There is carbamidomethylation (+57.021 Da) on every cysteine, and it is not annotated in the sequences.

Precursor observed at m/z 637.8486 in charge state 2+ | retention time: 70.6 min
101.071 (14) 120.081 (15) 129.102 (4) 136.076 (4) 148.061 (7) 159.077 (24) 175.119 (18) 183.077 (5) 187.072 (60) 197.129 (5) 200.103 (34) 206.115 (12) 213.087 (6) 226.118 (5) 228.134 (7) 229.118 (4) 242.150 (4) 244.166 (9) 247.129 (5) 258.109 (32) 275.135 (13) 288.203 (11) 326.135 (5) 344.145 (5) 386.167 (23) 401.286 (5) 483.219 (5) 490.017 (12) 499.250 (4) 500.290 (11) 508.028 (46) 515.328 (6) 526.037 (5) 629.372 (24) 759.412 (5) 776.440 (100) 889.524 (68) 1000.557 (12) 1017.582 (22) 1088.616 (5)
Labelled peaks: 101.071 [imm Q], 120.081 [imm F], 159.077 [a2+], 175.119 [y1+], 187.072 [b2+], 200.103 [int. AQ], 228.134 [int. NI], 242.150 [int. QI], 258.109 [b3+], 288.203 [y2+], 386.167 [b4+], 401.286 [y3+], 499.250 [b5+], 515.328 [y4+], 629.372 [y5+], 759.412 [y6-NH3+], 776.440 [y6+], 889.524 [y7+], 1000.557 [y8-NH3+], 1017.582 [y8+], 1088.616 [y9+]
Top hit: DAAQIFNNILR
Conf.: almost certain, 99%
Not ruled out: nothing close
Molecular formula: C56H91N17O17
Theoretical neutral mass: 1273.6779 Da
Bonds covered: 9 of 10
Source protein: Calcium-binding protein 39-like (LOC116294103, A0A6P8HMB5)
Observed mass: 1273.683 Da
Residues the ladder does not order: D1-A2

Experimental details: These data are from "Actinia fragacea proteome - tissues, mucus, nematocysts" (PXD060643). The sample was prepared from Actinia fragacea. Conditions of this sample: extract: SDT buffer protein extract, trypsin digest. Digestion enzyme: trypsin. Peptides were fragmented with HCD and the spectra were recorded on Q Exactive HF.